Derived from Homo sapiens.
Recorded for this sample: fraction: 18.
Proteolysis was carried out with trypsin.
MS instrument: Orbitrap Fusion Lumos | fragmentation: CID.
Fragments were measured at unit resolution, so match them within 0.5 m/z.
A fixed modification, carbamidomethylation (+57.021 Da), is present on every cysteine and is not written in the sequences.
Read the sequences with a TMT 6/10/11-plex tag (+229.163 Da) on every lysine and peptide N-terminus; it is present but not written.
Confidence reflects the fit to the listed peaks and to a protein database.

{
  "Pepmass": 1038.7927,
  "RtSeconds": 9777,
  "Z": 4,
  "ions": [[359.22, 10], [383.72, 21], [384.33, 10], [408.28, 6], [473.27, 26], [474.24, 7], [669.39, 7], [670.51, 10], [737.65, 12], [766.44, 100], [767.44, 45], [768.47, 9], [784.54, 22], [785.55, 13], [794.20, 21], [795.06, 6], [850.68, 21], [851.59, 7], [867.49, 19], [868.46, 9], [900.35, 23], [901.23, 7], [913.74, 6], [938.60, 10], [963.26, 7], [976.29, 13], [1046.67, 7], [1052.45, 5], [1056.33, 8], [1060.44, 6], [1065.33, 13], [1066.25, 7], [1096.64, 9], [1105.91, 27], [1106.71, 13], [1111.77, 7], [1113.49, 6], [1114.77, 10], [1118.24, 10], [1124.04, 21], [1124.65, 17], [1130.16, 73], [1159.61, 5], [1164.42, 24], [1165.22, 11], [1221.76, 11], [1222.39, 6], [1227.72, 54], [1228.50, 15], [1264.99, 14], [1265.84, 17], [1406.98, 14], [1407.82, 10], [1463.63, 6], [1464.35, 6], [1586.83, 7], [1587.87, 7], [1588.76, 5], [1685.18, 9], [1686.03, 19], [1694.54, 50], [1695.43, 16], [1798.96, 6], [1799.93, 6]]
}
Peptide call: TLILNPDNSFEILVDQSVVNSGNLLNDMTPPVNPSR
Estimated confidence: very likely
Modified residues: only the fixed ones
Backbone bonds with an ion: 18 of 35
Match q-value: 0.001
From protein: Calnexin (CANX, P27824)
Location: 239-274
Observed mass: 4151.142 Da
Peptide ends: one end was not made by the enzyme
Residues whose order the peaks leave open: T1-L4, P6-E11, D15-Q16, N20-S21, G22-L24, L25-N26, D27-M28, P31-V32, P34-R36
Ions assigned:
* 359.22 = y3 +PSR
* 473.27 = y4 +N
* 669.39 = y6 +PV
* 766.44 = y7 +P
* 383.72 = y7++
* 867.49 = y8 +T
* 1113.49 = y10 +DM
* 913.74 = y17++
* 963.26 = y18++ +V
* 1056.33 = y20++ +SV
* 670.51 = b4
* 784.54 = b5 +N
* 737.65 = b11++
* 1586.83 = b12 +I
* 794.20 = b12++
* 850.68 = b13++ +L
* 1798.96 = b14 +V
* 1065.33 = b17++ +DQS
* 1114.77 = b18++ +V
* 1164.42 = b19++ +V
* 1264.99 = b21++ +NS
* 1406.98 = b24++ +GNL
* 1105.91 = b18-H2O++
* 1685.18 = y31++ or b29-H2O++
* 474.24 = y4 13C
* 767.44 = y7 13C
* 785.55 = b5 13C
* 868.46 = y8 13C
* 1587.87 = b12 13C
* 1799.93 = b14 13C